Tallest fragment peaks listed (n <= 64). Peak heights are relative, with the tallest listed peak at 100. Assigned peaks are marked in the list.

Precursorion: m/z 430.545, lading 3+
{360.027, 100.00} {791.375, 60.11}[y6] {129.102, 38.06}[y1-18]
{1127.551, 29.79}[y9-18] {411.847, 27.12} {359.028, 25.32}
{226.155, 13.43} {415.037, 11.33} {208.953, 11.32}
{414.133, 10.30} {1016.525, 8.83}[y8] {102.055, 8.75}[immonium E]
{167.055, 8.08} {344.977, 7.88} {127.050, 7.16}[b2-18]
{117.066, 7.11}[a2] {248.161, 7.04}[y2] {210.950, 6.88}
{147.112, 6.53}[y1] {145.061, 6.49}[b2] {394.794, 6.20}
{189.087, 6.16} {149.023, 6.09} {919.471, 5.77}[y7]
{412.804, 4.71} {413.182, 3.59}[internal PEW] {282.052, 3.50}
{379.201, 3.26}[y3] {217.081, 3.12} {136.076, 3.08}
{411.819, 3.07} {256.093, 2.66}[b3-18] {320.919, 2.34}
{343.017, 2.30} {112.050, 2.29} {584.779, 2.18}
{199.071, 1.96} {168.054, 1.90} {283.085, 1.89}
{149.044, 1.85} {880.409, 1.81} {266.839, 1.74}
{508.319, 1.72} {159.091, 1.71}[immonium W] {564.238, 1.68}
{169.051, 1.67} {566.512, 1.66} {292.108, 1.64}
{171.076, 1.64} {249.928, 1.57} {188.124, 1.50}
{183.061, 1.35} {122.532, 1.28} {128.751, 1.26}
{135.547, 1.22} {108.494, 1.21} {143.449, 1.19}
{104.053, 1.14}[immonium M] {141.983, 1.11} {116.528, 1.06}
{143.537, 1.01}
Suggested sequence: GSEPKPEWMTK
Match confidence: almost certain, 99%
Other possibilities: n/a
Modifications: none

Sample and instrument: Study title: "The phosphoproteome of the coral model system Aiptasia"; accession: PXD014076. This sample is of Exaiptasia diaphana origin. Sample conditions: material: whole anemones; extract: TiO2 phosphopeptide enrichment after high pH fractionation. Digestion protease: trypsin. Fragments with a clear isotope pattern were recalculated as singly charged ions.